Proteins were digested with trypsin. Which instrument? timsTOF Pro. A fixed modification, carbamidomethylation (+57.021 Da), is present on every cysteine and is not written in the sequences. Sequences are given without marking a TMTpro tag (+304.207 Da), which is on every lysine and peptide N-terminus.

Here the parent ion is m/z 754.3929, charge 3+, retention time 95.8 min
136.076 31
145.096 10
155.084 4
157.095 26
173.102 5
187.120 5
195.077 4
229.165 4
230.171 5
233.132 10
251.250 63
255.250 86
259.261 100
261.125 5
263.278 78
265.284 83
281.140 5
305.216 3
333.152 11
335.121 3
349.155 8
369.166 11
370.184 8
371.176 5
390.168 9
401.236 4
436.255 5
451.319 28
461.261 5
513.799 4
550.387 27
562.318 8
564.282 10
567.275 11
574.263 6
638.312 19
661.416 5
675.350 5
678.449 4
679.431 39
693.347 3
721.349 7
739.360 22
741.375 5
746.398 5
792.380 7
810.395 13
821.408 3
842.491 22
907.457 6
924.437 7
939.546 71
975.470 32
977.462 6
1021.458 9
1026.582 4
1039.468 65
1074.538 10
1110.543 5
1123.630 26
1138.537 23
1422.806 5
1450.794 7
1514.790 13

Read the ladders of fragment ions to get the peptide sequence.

Precursor (3+) at m/z 754.3929: neutral mass 2260.157 Da.

Start at 19.018 (water plus a proton) and follow the y series from the C-terminus:
y1 451.319: +432.301 = K(+304.21)
y2 550.387: +99.068 = V
y3 679.431: +129.044 = E
y4 842.491: +163.060 = Y
y5 939.546: +97.055 = P
y6 1026.582: +87.036 = S
y7 1123.630: +97.048 = P
MH+ exceeds the last y ion by 1137.53, corresponding to a gap of unknown composition

From the N-terminus, the b series, with one proton (1.007) as its origin:
b2 567.275: +566.268 = possibly D + M(+15.99), after taking off the terminal +304.21
b3 638.312: +71.037 = A
b4 739.360: +101.048 = T
b5 810.395: +71.035 = A
b6 924.437: +114.042 = N
b7 1039.468: +115.031 = D
b8 1138.537: +99.069 = V

From these steps alone: [566.268]ATANDVPSPYEVK.

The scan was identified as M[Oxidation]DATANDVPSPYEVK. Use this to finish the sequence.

The gap of 566.268 is [TMTpro]-M[Oxidation]D, calculated 566.269.
The whole peptide comes to 2260.154 Da, against 2260.157 measured.

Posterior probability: 99%
Matched peaks: y(1) (451.319), y(2) (550.387), y(3) (679.431), y(4) (842.491), y(5) (939.546), y(6) (1026.582), y(7) (1123.630), y(7)^2+ (562.318), b(2) (567.275), b(3) (638.312), b(4) (739.360), b(5) (810.395), b(6) (924.437), b(7) (1039.468), b(8) (1138.537), y(3)-H2O (661.416), b(4)-H2O (721.349), b(5)-CH4SO (746.398), b(5)-H2O (792.380), b(7)-CH4SO (975.470), b(7)-H2O (1021.458), b(8)-CH4SO (1074.538), a(8) (1110.543), int(PYE) (390.168), immonium Y (136.076), whole tag (305.216)